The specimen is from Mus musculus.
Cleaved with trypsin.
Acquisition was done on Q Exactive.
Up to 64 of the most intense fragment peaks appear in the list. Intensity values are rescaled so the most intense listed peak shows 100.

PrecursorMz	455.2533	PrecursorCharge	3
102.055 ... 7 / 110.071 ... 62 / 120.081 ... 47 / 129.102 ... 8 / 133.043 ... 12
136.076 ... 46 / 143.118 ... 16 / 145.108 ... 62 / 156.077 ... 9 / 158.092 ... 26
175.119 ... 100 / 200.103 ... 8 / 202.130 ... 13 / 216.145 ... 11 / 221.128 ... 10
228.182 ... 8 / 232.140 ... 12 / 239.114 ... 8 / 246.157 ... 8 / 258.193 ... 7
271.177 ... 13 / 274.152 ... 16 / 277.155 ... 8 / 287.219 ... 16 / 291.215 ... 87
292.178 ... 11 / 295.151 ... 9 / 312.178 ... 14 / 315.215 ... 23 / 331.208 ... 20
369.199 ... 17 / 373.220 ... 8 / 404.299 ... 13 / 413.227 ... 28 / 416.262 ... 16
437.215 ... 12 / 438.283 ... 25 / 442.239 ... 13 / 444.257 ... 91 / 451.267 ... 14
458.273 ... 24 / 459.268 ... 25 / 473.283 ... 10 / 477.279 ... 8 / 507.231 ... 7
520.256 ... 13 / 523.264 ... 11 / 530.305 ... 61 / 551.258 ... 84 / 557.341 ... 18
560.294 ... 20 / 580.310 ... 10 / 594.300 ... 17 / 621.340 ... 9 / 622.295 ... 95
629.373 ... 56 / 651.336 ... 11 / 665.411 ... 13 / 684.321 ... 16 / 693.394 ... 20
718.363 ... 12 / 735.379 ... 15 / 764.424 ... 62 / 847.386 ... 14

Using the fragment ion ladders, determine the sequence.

The 3+ precursor ion, m/z 455.2533, has neutral mass 1362.738 Da.

From a start of water plus a proton (19.018), the y ions read from the C-terminal end:
y1 175.119: +156.101 = R
y? 331.208: +156.089 = tentatively R, or G + V, order unknown
y? 459.268: +128.060 = Q
y? 530.305: +71.037 = A
y? 629.373: +99.068 = V
Last y ion to whole peptide (MH+): 734.37 = a gap that this step does not resolve

b-ion ladder, read starting at the N-terminus, from a single proton (1.007):
b1 274.152: +273.145 = E with the terminal +144.10
b2 437.215: +163.063 = Y
b3 551.258: +114.043 = N
b4 622.295: +71.037 = A
b5 735.379: +113.084 = L/I

Partial sequence: [+144.1021]-EYNALVAQ<156.089>R. Mass does not tell L from I, so L stands for either.

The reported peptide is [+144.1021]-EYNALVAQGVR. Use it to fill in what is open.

156.089 = GV (calculated 156.090)
The peptide's calculated mass is 1362.738 Da.

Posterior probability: 99%
Peaks accounted for: imm E (102.055); imm Y (136.076); whole tag (145.108); y1-NH3 (158.092); y1 (175.119); a1 (246.157); b1 (274.152); y3 (331.208); b2 (437.215); y4-NH3 (442.239); y4 (459.268); a3 (523.264); y5 (530.305); b3 (551.258); a4 (594.300); b4 (622.295); y6 (629.373); b5 (735.379)